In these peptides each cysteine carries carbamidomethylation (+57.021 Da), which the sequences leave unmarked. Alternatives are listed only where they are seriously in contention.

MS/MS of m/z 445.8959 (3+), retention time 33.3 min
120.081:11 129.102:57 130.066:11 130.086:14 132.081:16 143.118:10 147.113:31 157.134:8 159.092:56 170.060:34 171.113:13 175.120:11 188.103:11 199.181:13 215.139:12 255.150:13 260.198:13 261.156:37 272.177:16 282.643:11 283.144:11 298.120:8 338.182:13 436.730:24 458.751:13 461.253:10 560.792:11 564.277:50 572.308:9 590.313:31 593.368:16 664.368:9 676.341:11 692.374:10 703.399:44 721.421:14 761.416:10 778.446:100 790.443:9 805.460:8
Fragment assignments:
175.120,y1 +R
338.182,y2 +Y
564.277,y4 +PE
282.643,y4²⁺
692.374,y5 +K
805.460,y6 +L
560.792,y8²⁺ +WE
458.751,y7-H2O²⁺
188.103,a2
159.092,imm. W
Top candidate: NTWELKPEYR [firm, 99%]
Modifications: none | Chemical formula: C61H90N16O18 | Precursor mass error: +3.0 ppm | Bonds covered: 6 of 9 | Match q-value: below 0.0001 | Protein's organism: Mus musculus | Neutral mass: 1334.666 Da

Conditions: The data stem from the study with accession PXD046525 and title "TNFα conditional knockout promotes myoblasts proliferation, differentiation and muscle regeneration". In terms of species, the sample is from Mus musculus. Cleavage enzyme: trypsin. Note that the data were acquired on Orbitrap Exploris 480 with HCD fragmentation.